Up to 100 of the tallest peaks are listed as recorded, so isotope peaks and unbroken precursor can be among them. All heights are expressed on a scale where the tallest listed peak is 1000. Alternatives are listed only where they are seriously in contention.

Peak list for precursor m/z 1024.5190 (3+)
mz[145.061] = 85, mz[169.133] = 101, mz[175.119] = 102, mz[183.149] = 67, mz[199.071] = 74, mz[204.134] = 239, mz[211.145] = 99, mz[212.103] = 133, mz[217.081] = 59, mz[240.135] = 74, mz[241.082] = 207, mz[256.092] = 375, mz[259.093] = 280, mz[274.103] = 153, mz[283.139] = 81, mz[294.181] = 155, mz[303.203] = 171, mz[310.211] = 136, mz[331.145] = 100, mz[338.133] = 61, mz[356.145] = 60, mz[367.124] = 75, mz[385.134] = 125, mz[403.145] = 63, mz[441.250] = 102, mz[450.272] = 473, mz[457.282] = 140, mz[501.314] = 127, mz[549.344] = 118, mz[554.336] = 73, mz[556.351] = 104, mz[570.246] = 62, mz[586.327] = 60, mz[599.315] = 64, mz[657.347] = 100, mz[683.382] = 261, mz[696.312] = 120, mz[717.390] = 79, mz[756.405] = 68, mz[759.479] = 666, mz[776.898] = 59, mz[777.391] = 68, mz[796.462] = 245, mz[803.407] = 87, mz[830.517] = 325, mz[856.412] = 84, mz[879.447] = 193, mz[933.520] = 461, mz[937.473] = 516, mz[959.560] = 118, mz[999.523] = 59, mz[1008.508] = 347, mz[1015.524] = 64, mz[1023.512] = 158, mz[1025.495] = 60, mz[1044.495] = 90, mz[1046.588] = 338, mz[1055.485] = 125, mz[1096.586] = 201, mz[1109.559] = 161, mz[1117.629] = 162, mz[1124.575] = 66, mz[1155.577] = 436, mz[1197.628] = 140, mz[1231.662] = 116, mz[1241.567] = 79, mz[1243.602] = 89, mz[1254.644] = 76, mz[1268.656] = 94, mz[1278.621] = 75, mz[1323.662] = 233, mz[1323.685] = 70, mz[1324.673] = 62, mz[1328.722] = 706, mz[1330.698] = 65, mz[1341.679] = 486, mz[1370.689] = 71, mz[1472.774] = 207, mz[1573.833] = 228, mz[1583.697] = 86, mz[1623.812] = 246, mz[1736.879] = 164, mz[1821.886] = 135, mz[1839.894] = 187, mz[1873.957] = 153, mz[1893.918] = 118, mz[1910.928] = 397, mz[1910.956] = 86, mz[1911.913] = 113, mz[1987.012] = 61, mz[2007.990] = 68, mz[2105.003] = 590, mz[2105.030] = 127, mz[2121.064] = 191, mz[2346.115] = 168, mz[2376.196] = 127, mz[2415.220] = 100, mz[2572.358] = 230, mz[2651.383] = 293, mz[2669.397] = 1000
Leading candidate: GSEEPPVFLEIHYTGSPNASEAPLVFVGK - 99%
Mods: none; Molecular formula: C141H211N33O44; Precursor error: +2.1 ppm; Cleavages seen: 21 of 28; Precursor neutral mass: 3070.535 Da; Residues whose order the peaks leave open: G1-S2, P6-V7, F8-E10, G15-S16, P23-L24, G28-K29
Fragment matches:
- y2 +GK, 204.134
- y3 +V, 303.203
- y4 +F, 450.272
- y5 +V, 549.344
- y7 +PL, 759.479
- y8 +A, 830.517
- y9 +E, 959.560
- y10 +S, 1046.588
- y11 +A, 1117.629
- y12 +N, 1231.662
- y13 +P, 1328.722
- y15 +GS, 1472.774
- y16 +T, 1573.833
- y17 +Y, 1736.879
- y18 +H, 1873.957
- y18 2+, 937.473
- y19 +I, 1987.012
- y22 +FLE, 2376.196
- y24 +PV, 2572.358
- y25 +P, 2669.397
- b2 +GS, 145.061
- b3 +E, 274.103
- b4 +E, 403.145
- b7 +PPV, 696.312
- y25-H2O, 2651.383
- b3-H2O, 256.092
- b4-H2O, 385.134
- int PL-CO, 183.149
- int SE-H2O, 199.071
- int PL, 211.145
- int PN, 212.103
- int SE, 217.081
- int EE-H2O, 241.082
- int EE, 259.093
- int PNA, 283.139
- int PPV, 294.181
- int PLV, 310.211
- int EEP-H2O, 338.133
- int EEP, 356.145
- int PPVF, 441.250
- int PVFL, 457.282
- int PPVFL, 554.336
- int PLVFV, 556.351
- int PVFLE, 586.327

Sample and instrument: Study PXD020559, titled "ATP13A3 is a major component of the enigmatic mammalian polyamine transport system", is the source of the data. The sample derives from Cricetulus griseus. Sample conditions: strain: CHO cells; material: cells; extract: membrane fraction. Protein cleavage by trypsin. Measured on Q Exactive HF. The software merged each recognised isotope cluster into one peak at charge 1.